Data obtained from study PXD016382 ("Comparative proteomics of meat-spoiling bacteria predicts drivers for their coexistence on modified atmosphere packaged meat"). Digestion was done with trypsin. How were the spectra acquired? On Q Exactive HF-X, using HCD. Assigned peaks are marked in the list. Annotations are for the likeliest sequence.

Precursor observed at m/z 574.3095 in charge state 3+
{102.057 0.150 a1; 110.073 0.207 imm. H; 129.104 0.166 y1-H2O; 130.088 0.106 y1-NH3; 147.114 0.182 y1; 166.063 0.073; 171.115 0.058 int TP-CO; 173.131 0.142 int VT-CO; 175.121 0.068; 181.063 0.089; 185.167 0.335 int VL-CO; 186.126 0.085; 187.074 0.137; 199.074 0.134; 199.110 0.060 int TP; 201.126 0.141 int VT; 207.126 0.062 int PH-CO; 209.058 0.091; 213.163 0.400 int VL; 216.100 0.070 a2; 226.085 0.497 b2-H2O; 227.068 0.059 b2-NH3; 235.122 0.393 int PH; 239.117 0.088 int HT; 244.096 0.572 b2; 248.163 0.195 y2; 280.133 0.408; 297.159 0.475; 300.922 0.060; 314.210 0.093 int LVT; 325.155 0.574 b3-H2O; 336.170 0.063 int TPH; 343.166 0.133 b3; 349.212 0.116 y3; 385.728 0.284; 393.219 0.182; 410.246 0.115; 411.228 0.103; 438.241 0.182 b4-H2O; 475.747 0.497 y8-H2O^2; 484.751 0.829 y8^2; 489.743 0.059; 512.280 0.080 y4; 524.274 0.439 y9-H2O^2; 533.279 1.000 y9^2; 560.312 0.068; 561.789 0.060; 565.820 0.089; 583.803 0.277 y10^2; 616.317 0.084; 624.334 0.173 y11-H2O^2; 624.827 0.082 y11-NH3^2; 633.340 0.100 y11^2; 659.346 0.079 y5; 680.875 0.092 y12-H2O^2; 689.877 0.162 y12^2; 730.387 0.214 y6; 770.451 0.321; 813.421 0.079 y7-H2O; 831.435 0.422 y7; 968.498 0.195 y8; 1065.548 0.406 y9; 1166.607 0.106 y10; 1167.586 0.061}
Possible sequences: {"ENVLVTPHTAFYTTK": 0.99}
Modifications: none
Calculated mass: 1719.8832 Da
Precursor error: +13.6 ppm
Intensity explained: 77%
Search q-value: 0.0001
Measured neutral mass: 1719.907 Da
Order not shown by the fragments: E1-N2